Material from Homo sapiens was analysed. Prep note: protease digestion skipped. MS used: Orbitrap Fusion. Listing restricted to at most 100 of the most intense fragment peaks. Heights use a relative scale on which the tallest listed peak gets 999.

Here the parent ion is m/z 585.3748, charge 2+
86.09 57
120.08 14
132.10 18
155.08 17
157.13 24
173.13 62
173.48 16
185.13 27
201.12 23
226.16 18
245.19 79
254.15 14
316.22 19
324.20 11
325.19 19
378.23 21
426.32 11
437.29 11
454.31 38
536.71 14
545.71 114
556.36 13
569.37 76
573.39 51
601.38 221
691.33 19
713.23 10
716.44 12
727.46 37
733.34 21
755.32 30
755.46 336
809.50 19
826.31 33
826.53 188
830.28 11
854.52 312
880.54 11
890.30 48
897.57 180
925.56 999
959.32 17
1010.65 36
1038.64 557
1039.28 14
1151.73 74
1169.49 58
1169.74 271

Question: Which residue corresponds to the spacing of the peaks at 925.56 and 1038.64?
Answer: Here the gap is 113.08, a match for leucine or isoleucine (L/I) with its residue mass of 113.08.

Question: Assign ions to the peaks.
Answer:
y(1) +L	132.10
y(2) +L	245.19
y(3) +A	316.22
y(6) +PGV	569.37
y(7) +F	716.44
b(4)	454.31
b(5) +F	601.38
b(7) +PG	755.46
b(7)++	378.23
b(8) +V	854.52
b(9) +A	925.56
b(10) +L	1038.64
b(3)-NH3	324.20
b(4)-NH3	437.29
a(4)	426.32
a(5)	573.39
a(7)	727.46
a(8)	826.53
a(9)	897.57
a(10)	1010.65
prec	1169.74
internal PG	155.08
internal LA-CO	157.13
internal LA	185.13
internal PGV	254.15
internal PGVA	325.19
imm L/I	86.09
imm F	120.08

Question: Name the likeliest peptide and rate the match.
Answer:
1. RLALFPGVALL, probability 0.99

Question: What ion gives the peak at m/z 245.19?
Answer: The peak at m/z 245.19 is assigned to y(2), which represents the last 2 residues (LL), charge 1+.

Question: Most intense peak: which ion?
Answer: What appears at m/z 925.56 is b(9), namely the first 9 residues (RLALFPGVA), charge 1+.

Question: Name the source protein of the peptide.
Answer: Protein disulfide-isomerase A3 (PDIA3, P30101), residues 5 to 15.

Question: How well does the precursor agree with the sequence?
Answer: The error is +1.6 ppm relative to the theoretical m/z of 585.3739.